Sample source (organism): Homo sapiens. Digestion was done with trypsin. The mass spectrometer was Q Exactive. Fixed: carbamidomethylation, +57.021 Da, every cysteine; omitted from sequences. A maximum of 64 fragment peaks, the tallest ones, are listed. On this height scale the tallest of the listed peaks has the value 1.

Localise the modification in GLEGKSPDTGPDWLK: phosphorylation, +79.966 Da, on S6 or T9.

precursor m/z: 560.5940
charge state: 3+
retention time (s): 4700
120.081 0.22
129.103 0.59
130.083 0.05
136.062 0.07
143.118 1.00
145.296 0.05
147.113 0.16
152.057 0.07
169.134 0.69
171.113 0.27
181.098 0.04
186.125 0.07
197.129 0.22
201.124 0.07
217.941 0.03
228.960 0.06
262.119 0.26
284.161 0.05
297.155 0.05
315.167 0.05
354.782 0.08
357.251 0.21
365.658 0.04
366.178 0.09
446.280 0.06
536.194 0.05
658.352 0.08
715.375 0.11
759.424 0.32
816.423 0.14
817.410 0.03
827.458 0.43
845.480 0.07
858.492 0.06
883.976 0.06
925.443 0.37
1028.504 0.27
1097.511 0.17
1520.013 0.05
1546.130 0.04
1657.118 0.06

Ion(s) y7 at 816.423 and y9 at 1028.504: match for S6, no match for T9. The answer is S6, corresponding to GLEGKS[+79.9663]PDTGPDWLK.

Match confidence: high
Explained peaks:
* 129.103 = y1-18
* 143.118 = a2
* 147.113 = y1
* 171.113 = b2
* 297.155 = int EGK-18
* 315.167 = int EGK
* 446.280 = y3
* 658.352 = y5
* 715.375 = y6
* 816.423 = y7
* 1028.504 = y9